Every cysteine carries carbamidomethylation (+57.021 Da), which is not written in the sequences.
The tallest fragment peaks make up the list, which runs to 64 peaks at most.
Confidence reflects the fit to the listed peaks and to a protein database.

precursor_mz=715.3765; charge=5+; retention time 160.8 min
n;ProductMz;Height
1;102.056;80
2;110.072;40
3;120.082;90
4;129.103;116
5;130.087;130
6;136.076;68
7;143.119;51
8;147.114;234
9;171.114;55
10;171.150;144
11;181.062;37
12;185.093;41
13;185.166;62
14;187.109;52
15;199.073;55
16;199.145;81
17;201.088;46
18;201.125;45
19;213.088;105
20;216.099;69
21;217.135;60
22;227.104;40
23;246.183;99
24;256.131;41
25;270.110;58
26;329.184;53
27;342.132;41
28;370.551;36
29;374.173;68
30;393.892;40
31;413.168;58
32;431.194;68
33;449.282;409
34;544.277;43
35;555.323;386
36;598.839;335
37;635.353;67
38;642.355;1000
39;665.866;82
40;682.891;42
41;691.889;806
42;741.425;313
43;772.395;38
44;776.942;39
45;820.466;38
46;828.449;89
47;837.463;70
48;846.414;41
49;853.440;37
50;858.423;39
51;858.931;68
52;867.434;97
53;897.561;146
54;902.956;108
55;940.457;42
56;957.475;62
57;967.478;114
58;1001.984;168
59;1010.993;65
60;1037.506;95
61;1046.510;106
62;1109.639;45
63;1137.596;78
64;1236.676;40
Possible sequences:
1) IGPFEVENALNEHPSVAESAVVSSPDPIRGEVVK | very likely
Mods: none | Elemental formula: C157H250N42O53 | Calculated monoisotopic mass: 3571.8158 Da | Precursor mass error: +8.5 ppm | Intensity explained: 83% | Bonds covered: 16 of 33 | Taxon: Homo sapiens | Stretches of unproven order: I1-G2, P3-E5, V6-E7, N8-A9, L10-V16, P25-D26, P27-V32
Annotated peaks: y1 = 147.114 | y2 = 246.183 | y8 = 897.561 | y8^2 = 449.282 | y10 = 1109.639 | y10^2 = 555.323 | y10^3 = 370.551 | y11^2 = 598.839 | y12^2 = 642.355 | y13^2 = 691.889 | y14^2 = 741.425 | y15^2 = 776.942 | y16^2 = 820.466 | b2 = 171.114 | b5 = 544.277 | b7 = 772.395 | b9 = 957.475 | b16^2 = 867.434 | b17^2 = 902.956 | b18^2 = 967.478 | b19^2 = 1010.993 | b20^2 = 1046.510 | y1-H2O = 129.103 | y1-NH3 = 130.087 | y13-H2O^2 = 682.891 | b16-H2O^2 = 858.423 | b19-H2O^2 = 1001.984 | b20-H2O^2 = 1037.506 | a2 = 143.119 | int. VV-CO = 171.150 | int. PS = 185.093 | int. SV = 187.109 | int. VV = 199.145 | int. AE = 201.088 | int. PD = 213.088 | int. PFE = 374.173 | int. GPFE = 431.194 | imm. E = 102.056 | imm. H = 110.072 | imm. F = 120.082 | b16-H2O^2 13C = 858.931

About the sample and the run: The origin of the sample is Homo sapiens. Recorded for this sample: method: Q Exactive, LC-MS/MS. Digestion was done with trypsin. For these spectra the fragmentation method was HCD.